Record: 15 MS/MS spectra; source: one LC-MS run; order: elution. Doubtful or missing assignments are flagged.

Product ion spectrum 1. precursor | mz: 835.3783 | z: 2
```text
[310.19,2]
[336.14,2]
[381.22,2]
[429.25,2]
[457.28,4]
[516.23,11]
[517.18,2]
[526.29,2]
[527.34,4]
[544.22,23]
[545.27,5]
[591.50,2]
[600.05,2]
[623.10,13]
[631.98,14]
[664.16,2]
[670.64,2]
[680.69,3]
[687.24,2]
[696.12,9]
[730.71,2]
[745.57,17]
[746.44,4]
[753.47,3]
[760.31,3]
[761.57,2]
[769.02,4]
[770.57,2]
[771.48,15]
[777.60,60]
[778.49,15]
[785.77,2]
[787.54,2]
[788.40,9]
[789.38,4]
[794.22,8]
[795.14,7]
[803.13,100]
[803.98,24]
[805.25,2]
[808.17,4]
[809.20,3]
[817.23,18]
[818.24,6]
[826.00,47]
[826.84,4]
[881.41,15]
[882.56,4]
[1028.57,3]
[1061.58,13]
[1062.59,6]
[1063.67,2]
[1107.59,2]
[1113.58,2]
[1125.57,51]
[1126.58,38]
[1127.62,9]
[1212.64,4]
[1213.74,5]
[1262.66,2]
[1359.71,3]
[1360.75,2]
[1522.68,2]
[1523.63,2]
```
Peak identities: 310.19 y2, 457.28 y3, 881.41 y7, 1028.57 y8, 1125.57 y9, 1262.66 y10, 631.98 y10^2, 696.12 y12^2, 777.60 y13^2, 336.14 b3, 544.22 b5, 788.40 b7, 1113.58 b10, 1212.64 b11, 1359.71 b12, 1522.68 b13, 1107.59 y9-H2O, 526.29 b5-H2O, 623.10 b6-H2O, 516.23 a5, 760.31 a7, 826.00 parent-H2O^2, 545.27 b5 iso1, 789.38 b7 iso1, 882.56 y7 iso1, 1126.58 y9 iso1, 1360.75 b12 iso1, 1523.63 b13 iso1
Top candidate: DYGAHPFPNNVM(ox)YK isolated at M+1 (prob. 0.99)
Calculated monoisotopic mass: 1667.7402 Da; Observed mass: 1668.742 Da (M+1 peak)

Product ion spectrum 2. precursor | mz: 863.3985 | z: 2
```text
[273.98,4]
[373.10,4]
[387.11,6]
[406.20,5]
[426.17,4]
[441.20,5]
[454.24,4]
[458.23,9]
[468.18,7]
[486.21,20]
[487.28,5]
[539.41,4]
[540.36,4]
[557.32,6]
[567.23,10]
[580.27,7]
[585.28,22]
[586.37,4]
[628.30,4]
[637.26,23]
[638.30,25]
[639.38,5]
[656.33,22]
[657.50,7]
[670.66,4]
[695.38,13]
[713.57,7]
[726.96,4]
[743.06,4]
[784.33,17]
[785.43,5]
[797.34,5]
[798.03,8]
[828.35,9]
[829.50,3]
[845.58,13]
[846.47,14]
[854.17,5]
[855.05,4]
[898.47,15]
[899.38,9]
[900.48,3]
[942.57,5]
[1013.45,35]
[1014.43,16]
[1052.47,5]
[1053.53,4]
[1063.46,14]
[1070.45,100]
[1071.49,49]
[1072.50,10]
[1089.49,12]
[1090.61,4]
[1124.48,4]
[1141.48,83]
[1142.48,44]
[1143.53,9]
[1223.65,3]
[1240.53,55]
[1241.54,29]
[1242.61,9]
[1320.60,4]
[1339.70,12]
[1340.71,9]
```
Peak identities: 406.20 y4, 580.27 y5, 637.26 y6, 784.33 y7, 898.47 y8, 1013.45 y9, 1070.45 y10, 1141.48 y11, 1240.53 y12, 1339.70 y13, 726.96 y14^2, 273.98 b3, 387.11 b4, 486.21 b5, 585.28 b6, 656.33 b7, 828.35 b9, 942.57 b10, 1089.49 b11, 1320.60 b13, 1052.47 y10-H2O, 1124.48 y11-NH3, 468.18 b5-H2O, 567.23 b6-H2O, 638.30 b7-H2O, 695.38 b8-H2O, 458.23 a5, 557.32 a6, 628.30 a7, 487.28 b5 iso1, 586.37 b6 iso1, 657.50 b7 iso1, 785.43 y7 iso1, 829.50 b9 iso1, 899.38 y8 iso1, 1014.43 y9 iso1, 1053.53 y10-H2O iso1, 1071.49 y10 iso1, 1090.61 b11 iso1, 1142.48 y11 iso1, 1241.54 y12 iso1, 1340.71 y13 iso1
Top candidate: TGDIVVAGN(deam)NFGC(pam)GSSR (prob. 0.95); else TGDIVVAGNN(deam)FGC(pam)GSSR (prob. 0.05)
Calculated monoisotopic mass: 1724.7788 Da; Error: +2.1 ppm; Observed mass: 1724.782 Da

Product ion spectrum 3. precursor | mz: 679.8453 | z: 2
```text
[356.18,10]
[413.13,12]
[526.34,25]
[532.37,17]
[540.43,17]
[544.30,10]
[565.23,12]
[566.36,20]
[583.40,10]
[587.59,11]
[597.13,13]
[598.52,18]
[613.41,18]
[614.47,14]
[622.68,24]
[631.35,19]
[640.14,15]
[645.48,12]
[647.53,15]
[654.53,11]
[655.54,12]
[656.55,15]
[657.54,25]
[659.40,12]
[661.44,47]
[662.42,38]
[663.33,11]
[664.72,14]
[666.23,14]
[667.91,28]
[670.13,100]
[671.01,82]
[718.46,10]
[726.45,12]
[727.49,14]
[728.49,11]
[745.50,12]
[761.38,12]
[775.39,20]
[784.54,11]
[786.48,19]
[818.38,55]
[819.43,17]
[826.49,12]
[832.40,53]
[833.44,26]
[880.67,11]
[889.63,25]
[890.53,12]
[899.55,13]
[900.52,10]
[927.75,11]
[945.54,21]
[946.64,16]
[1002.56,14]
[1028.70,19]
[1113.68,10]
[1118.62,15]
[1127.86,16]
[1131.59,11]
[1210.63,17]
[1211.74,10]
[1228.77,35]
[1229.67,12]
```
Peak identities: 532.37 y4, 647.53 y5, 761.38 y6, 818.38 y7, 889.63 y8, 1002.56 y9, 1131.59 y10, 566.36 y10^2, 356.18 b3, 540.43 b5, 826.49 b8, 670.13 parent-H2O^2, 819.43 y7 iso1, 890.53 y8 iso1
Top candidate: ILELAGNDPEMR isolated at M+1 (prob. 0.99)
Calculated monoisotopic mass: 1356.6708 Da; Observed mass: 1357.676 Da (M+1 peak)

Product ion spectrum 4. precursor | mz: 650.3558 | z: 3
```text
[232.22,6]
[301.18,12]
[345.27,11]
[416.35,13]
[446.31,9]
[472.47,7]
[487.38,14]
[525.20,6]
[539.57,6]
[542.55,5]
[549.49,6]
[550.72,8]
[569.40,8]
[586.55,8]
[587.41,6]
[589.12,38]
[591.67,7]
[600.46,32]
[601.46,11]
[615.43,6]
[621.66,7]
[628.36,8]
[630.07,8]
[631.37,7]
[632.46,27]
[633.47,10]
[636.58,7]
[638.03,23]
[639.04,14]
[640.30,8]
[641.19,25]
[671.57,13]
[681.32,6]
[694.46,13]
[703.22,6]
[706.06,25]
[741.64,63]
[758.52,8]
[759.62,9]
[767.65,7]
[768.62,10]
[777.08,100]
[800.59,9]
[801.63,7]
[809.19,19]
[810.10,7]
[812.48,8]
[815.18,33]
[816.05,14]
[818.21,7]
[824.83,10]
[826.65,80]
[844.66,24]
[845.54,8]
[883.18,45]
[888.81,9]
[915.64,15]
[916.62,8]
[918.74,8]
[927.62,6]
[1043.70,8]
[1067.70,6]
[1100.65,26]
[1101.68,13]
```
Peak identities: 446.31 y4, 632.46 y6, 591.67 y12^2, 706.06 y14^2, 741.64 y15^2, 777.08 y16^2, 826.65 y17^2, 883.18 y18^2, 589.12 y18^3, 918.74 y19^2, 615.43 y6-NH3, 633.47 y6 iso1
Top candidate: LAIVAANNGLGHGEQ(deam)GVSIK (prob. 0.60); else LAIVAANN(deam)GLGHGEQGVSIK (prob. 0.30)
Observed mass: 1948.046 Da

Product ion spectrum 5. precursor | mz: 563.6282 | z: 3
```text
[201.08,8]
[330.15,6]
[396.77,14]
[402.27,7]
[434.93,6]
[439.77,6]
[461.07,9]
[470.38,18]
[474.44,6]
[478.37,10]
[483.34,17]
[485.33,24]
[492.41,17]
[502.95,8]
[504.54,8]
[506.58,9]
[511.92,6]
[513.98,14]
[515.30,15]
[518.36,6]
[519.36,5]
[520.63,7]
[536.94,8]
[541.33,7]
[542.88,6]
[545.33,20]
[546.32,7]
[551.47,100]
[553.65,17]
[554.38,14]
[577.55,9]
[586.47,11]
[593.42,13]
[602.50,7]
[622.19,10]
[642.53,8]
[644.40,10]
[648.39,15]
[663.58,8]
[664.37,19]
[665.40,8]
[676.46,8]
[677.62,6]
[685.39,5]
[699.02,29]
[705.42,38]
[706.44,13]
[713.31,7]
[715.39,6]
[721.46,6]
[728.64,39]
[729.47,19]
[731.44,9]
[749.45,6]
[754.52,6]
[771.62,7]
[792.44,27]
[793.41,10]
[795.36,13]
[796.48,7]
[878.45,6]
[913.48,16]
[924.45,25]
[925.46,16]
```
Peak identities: 485.33 y5, 648.39 y6, 705.42 y7, 792.44 y8, 396.77 y8^2, 470.38 y9^2, 513.98 y10^2, 749.45 b6, 492.41 b8^2, 602.50 b10^2, 644.40 b5-H2O, 731.44 b6-H2O, 878.45 b7-H2O, 483.34 b8-H2O^2, 593.42 b10-H2O^2, 706.44 y7 iso1, 793.41 y8 iso1
Top candidate: EKQYLSFSGYPAGLK isolated at M+1 (prob. 0.99)
Calculated monoisotopic mass: 1686.8617 Da; Observed mass: 1687.863 Da (M+1 peak)

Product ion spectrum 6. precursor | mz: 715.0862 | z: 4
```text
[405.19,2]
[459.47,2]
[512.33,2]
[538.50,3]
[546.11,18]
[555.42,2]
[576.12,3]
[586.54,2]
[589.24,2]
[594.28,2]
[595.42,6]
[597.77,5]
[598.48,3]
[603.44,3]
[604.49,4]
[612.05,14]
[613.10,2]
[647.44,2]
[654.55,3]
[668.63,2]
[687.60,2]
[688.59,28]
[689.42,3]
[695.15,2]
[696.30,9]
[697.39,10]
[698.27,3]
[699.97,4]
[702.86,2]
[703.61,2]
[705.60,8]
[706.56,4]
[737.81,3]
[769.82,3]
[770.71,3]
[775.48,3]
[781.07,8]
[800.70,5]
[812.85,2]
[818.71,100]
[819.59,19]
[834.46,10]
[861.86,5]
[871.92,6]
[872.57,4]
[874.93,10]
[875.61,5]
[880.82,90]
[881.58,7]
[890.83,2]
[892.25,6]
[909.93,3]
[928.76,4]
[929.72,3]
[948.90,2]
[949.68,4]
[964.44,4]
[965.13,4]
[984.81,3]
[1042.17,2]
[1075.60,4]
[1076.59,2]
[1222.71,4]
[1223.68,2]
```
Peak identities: 688.59 y12^2, 769.82 y13^2, 546.11 y14^3, 948.90 y16^2, 781.07 y20^3, 880.82 y23^3, 405.19 b4, 647.44 b6, 775.48 b7, 1075.60 b10, 1222.71 b11, 612.05 b11^2, 818.71 y14^2 or y21^3, 1076.59 b10 iso1, 1223.68 b11 iso1
Top candidate: AFGEIEKN(deam)ANFPYPAPPKETDDYDK (prob. 0.65); else AFGEIEKNAN(deam)FPYPAPPKETDDYDK (prob. 0.30)
Observed mass: 2856.316 Da

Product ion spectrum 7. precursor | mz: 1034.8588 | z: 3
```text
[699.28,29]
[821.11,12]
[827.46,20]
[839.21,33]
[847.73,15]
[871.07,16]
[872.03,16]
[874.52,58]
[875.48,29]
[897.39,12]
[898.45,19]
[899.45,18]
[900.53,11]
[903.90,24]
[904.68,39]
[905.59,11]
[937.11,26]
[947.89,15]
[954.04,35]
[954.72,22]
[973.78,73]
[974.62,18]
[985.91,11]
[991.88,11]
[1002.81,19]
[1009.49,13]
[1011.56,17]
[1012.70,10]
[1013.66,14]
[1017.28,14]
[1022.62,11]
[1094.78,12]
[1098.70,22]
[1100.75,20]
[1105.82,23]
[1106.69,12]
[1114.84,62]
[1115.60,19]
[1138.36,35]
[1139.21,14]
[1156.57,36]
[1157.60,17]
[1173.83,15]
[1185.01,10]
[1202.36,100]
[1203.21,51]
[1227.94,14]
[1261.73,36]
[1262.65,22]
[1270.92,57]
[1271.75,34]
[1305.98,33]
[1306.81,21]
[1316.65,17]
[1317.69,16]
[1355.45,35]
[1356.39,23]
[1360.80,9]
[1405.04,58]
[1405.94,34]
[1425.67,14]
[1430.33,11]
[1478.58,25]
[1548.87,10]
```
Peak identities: 874.52 y8, 1011.56 y9, 1098.70 y10, 1261.73 y11, 1360.80 y12, 1548.87 y14, 839.21 y15^2, 973.78 y18^2, 1094.78 y20^2, 1138.36 y21^2, 1173.83 y22^2, 1202.36 y23^2, 1270.92 y24^2, 847.73 y24^3, 1430.33 y27^2, 954.04 y27^3, 699.28 b6, 827.46 b8, 1156.57 b11, 1425.67 b14, 821.11 b16^2, 1002.81 b19^2, 1114.84 b21^2, 1227.94 b23^2, 1355.45 b26^2, 1405.04 b27^2, 1478.58 b28^2, 1009.49 b10-H2O, 1305.98 b25^2 or y25^2, 875.48 y8 iso1, 1012.70 y9 iso1, 1157.60 b11 iso1, 1262.65 y11 iso1
Top candidate: LEFTAHGASIEGPDKSTVYSHPEGVVVFK isolated at M+1 (prob. 0.99)
Calculated monoisotopic mass: 3100.5506 Da; Observed mass: 3101.555 Da (M+1 peak)

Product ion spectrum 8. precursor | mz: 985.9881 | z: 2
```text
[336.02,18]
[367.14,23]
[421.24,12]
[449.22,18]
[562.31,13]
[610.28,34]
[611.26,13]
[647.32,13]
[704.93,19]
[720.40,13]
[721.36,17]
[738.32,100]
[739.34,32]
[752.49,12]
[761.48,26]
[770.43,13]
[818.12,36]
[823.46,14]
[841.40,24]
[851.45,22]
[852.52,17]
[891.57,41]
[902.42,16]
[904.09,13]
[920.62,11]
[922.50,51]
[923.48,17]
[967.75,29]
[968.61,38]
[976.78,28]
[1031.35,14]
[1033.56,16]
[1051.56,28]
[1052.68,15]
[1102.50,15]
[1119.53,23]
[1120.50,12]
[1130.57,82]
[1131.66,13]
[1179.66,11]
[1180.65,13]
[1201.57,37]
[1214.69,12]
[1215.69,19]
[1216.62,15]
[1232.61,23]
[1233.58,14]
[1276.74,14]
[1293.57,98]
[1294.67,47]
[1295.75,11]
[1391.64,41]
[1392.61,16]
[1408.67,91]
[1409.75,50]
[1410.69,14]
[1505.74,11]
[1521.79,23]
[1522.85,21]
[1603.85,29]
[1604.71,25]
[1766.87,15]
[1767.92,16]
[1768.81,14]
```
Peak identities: 367.14 y3, 610.28 y5, 738.32 y6, 851.45 y7, 922.50 y8, 1051.56 y9, 1179.66 y10, 1293.57 y11, 647.32 y11^2, 1408.67 y12, 704.93 y12^2, 1521.79 y13, 761.48 y13^2, 818.12 y14^2, 891.57 y15^2, 336.02 b3, 449.22 b4, 562.31 b5, 1119.53 b10, 1232.61 b11, 1603.85 b14, 1766.87 b15, 720.40 y6-H2O, 721.36 y6-NH3, 1033.56 y9-H2O, 1391.64 y12-NH3, 752.49 y13-H2O^2, 902.42 b8-NH3, 1102.50 b10-NH3, 421.24 a4, 976.78 parent-H2O^2, 611.26 y5 iso1, 739.34 y6 iso1, 923.48 y8 iso1, 1052.68 y9 iso1, 1120.50 b10 iso1, 1233.58 b11 iso1, 1294.67 y11 iso1, 1392.61 y12-NH3 iso1, 1409.75 y12 iso1, 1522.85 y13 iso1, 1604.71 b14 iso1, 1767.92 b15 iso1
Top candidate: GMFLIDNQEAIKNEYGK isolated at M+1 (prob. 0.99)
Calculated monoisotopic mass: 1968.9615 Da; Observed mass: 1969.962 Da (M+1 peak)

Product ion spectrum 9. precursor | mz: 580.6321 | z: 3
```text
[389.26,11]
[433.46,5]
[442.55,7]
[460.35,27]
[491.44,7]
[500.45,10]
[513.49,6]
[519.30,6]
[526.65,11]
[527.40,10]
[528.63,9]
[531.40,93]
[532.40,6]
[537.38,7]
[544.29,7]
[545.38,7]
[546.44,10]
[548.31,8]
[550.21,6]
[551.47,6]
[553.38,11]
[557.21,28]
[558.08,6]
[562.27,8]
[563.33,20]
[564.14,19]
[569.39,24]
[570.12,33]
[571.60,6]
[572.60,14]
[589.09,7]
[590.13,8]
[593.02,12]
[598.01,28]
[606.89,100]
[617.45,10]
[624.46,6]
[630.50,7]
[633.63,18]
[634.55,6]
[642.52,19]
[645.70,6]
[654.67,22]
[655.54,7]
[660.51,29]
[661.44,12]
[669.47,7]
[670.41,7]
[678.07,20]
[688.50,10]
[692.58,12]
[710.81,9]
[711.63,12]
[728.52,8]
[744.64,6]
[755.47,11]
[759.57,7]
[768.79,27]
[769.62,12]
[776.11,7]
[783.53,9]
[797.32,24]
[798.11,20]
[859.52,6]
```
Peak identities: 545.38 y5, 660.51 y6, 546.44 y10^2, 654.67 y12^2, 710.81 y13^2, 562.27 b5, 491.44 b9^2, 544.29 b5-H2O, 797.32 b15^2 or y15^2, 661.44 y6 iso1
Top candidate: FGDLESGKFVN(deam)GILDK (prob. 0.98)
Calculated monoisotopic mass: 1738.8778 Da; Error: -1.9 ppm; Observed mass: 1738.874 Da

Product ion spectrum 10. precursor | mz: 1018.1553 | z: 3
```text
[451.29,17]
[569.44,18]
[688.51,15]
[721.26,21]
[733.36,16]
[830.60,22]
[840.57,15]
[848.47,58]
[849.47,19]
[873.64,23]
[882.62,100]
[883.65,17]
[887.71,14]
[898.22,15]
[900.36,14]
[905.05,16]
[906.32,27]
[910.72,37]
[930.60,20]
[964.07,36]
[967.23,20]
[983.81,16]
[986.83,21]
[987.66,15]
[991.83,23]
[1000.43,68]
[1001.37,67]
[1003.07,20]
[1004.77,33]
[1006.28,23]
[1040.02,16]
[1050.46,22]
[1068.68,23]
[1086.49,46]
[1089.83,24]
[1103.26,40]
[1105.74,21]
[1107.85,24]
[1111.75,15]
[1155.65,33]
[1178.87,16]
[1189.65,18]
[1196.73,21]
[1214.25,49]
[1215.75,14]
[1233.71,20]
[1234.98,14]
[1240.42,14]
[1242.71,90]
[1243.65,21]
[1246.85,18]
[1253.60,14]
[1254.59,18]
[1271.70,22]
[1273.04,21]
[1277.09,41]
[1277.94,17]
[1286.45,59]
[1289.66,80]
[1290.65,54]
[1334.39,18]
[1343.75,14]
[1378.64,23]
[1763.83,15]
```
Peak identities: 733.36 y8, 848.47 y9, 1068.68 y11, 1155.65 y12, 1763.83 y17, 882.62 y17^2, 964.07 y18^2, 1086.49 y21^2, 1214.25 y24^2, 1286.45 y26^2, 569.44 b6, 1289.66 b14, 906.32 b18^2, 1103.26 b22^2, 830.60 y9-H2O, 873.64 y17-H2O^2, 1233.71 y25-H2O^2, 1271.70 b14-H2O, 1242.71 y13 or y25^2, 849.47 y9 iso1, 1290.65 b14 iso1
Top candidate: AIIAISGPASGSTYPFNYSSGYN(deam)GSVGQGTK (prob. 0.85)
Calculated monoisotopic mass: 3051.4462 Da; Error: -0.7 ppm; Observed mass: 3051.444 Da

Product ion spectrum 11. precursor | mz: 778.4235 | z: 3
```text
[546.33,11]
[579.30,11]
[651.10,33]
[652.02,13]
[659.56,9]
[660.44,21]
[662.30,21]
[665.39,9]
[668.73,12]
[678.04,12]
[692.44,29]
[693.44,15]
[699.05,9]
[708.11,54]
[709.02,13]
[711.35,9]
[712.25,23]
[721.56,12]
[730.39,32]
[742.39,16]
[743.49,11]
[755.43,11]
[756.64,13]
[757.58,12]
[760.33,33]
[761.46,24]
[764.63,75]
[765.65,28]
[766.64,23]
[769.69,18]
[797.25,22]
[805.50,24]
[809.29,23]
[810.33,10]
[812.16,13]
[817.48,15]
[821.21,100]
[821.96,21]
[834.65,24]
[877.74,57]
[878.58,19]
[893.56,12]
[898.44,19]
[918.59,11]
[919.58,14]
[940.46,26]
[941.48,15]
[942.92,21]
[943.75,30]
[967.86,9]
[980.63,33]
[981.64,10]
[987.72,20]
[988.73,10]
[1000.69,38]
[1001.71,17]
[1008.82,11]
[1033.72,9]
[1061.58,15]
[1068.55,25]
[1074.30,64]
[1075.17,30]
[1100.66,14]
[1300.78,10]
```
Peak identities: 660.44 y6, 898.44 y8, 1061.58 y9, 1300.78 y12, 651.10 y12^2, 708.11 y13^2, 764.63 y14^2, 821.21 y15^2, 877.74 y16^2, 1000.69 y18^2, 1074.30 y19^2, 579.30 b5, 692.44 b6, 805.50 b7, 918.59 b8, 987.72 b18^2, 693.44 b6 iso1
Top candidate: GKFDMIIINPAAYTHTSIAIR isolated at M+1 (prob. 0.99)
Calculated monoisotopic mass: 2331.2409 Da; Observed mass: 2332.249 Da (M+1 peak)

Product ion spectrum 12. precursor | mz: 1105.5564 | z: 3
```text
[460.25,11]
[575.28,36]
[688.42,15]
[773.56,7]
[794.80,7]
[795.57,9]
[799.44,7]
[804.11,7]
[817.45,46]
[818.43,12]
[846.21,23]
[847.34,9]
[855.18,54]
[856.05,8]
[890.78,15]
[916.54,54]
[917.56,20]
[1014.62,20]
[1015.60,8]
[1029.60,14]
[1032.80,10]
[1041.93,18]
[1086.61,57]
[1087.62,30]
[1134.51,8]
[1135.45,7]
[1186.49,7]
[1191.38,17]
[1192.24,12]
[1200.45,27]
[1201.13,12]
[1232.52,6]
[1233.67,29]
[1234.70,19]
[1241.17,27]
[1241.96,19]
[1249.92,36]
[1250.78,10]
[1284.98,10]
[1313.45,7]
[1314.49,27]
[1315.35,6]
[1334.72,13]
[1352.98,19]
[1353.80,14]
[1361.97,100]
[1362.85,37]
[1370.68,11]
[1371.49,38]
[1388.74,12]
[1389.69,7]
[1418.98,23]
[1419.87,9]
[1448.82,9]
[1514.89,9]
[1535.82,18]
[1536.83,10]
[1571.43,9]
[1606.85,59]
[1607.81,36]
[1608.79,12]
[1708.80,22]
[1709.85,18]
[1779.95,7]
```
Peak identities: 460.25 y4, 575.28 y5, 688.42 y6, 817.45 y7, 916.54 y8, 1029.60 y9, 1086.61 y10, 1233.67 y11, 1334.72 y12, 1448.82 y13, 1708.80 y15, 855.18 y15^2, 1779.95 y16, 890.78 y16^2, 1284.98 y23^2, 1313.45 y24^2, 1361.97 y25^2, 1418.98 y26^2, 1388.74 b13, 1535.82 b14, 1606.85 b15, 804.11 b15^2, 1041.93 b19^2, 1200.45 b22^2, 1249.92 b23^2, 1314.49 b24^2, 799.44 y7-H2O, 1014.62 b10-H2O, 1134.51 b21-H2O^2, 1370.68 b25^2 or b13-H2O, 818.43 y7 iso1, 917.56 y8 iso1, 1087.62 y10 iso1, 1234.70 y11 iso1, 1389.69 b13 iso1, 1536.83 b14 iso1, 1607.81 b15 iso1, 1709.85 y15 iso1
Top candidate: TTYLNPGSPTDKIFAPYNTFGIVEIN(deam)GDLR (prob. 0.95)
Calculated monoisotopic mass: 3313.6507 Da; Error: -1.0 ppm; Observed mass: 3313.647 Da

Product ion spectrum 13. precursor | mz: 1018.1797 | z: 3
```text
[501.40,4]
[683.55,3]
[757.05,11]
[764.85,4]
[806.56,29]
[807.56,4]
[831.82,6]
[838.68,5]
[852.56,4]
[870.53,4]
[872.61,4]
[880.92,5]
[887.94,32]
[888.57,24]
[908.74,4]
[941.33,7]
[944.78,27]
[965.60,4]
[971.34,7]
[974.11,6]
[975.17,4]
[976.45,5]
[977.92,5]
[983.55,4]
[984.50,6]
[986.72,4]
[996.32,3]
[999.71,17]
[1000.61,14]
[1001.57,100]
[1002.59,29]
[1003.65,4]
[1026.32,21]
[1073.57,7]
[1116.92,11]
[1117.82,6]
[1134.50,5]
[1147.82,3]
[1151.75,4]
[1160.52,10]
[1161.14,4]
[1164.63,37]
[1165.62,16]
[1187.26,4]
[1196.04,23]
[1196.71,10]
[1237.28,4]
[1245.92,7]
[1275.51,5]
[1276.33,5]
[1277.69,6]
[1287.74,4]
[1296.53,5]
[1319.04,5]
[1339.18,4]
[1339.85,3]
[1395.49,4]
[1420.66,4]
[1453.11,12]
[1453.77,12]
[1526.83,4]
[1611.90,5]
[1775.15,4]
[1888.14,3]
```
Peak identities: 1001.57 y9, 501.40 y9^2, 1164.63 y10, 1277.69 y11, 683.55 b12^2, 757.05 b13^2, 1611.90 b14, 806.56 b14^2, 887.94 b15^2, 1888.14 b16, 944.78 b16^2, 1026.32 b17^2, 1196.04 b20^2, 1339.18 b23^2, 1453.11 b25^2, 983.55 y9-H2O, 984.50 y9-NH3, 1073.57 b10-NH3, 1002.59 y9 iso1, 1165.62 y10 iso1
Top candidate: AYILLDQSADKFFVYLYPQNESADLK isolated at M+1 (prob. 0.85)
Calculated monoisotopic mass: 3050.5277 Da; Observed mass: 3051.517 Da (M+1 peak)

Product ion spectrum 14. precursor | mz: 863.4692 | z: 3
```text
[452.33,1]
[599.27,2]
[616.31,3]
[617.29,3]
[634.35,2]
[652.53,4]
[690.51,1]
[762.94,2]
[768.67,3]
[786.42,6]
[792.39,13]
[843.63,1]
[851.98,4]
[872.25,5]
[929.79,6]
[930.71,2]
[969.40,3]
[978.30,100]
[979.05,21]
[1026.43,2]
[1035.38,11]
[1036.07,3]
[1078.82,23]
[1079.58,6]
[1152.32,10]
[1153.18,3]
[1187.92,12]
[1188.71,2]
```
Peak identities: 872.25 y16^2, 929.79 y17^2, 978.30 y18^2, 652.53 y18^3, 1035.38 y19^2, 1078.82 y20^2, 1152.32 y21^2, 768.67 y21^3, 1187.92 y22^2, 792.39 y22^3, 634.35 b6
Top candidate: TIAFSNPN(deam)GQVTITLSAVEDLIKR (prob. 0.85)
Calculated monoisotopic mass: 2587.3857 Da; Error: +0.0 ppm; Observed mass: 2587.386 Da

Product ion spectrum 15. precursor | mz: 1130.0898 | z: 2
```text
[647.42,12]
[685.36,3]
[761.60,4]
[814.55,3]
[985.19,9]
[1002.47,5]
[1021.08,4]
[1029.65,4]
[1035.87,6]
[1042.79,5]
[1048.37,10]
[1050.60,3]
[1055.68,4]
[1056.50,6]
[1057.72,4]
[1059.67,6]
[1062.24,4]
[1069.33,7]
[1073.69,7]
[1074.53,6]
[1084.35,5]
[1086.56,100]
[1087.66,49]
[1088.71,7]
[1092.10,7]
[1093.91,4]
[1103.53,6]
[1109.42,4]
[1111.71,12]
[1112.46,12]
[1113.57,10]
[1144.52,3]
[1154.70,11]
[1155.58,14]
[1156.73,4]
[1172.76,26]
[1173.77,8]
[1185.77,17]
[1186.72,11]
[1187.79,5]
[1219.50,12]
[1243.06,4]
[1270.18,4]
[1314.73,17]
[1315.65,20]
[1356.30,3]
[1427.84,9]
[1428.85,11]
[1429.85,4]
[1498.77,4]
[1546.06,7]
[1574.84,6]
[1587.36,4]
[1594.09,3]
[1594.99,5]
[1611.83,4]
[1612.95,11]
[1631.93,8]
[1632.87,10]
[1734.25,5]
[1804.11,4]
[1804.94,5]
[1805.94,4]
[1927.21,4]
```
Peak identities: 647.42 y5, 1086.56 y9, 1185.77 y10, 1314.73 y11, 1427.84 y12, 1574.84 y13, 1631.93 y14, 1804.11 y16, 1073.69 b11, 1172.76 b12, 1498.77 b15, 1611.83 b16, 814.55 b9-NH3, 1055.68 b11-H2O, 1154.70 b12-H2O, 1594.09 b16-H2O, 1594.99 b16-NH3, 1074.53 b11 iso1, 1087.66 y9 iso1, 1173.77 b12 iso1, 1186.72 y10 iso1, 1804.94 y16 iso1
Top candidate: GIANVATGFLEVPQTIGQEWK isolated at M+1 (prob. 0.60); else GIAN(deam)VATGFLEVPQTIGQEWK (prob. 0.20)
Observed mass: 2258.165 Da (M+1 peak)

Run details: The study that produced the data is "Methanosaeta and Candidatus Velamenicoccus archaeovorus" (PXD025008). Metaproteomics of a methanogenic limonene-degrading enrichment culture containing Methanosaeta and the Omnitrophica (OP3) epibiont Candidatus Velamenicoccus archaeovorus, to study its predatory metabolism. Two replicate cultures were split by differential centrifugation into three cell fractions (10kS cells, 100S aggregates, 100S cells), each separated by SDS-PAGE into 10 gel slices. Conditions of this sample: run type: fraction series; organism: Methanosaeta and Candidatus Velamenicoccus archaeovorus (enrichment culture); material: cells; medium: methanogenic medium with limonene as carbon source; extract: 10 000 S pellet (10kS cells); fraction: gel slice 10. Digested with trypsin. MS2 spectra: CID, acquired on LTQ Orbitrap Velos. Fragment masses are of low resolution, good to about 0.5 m/z.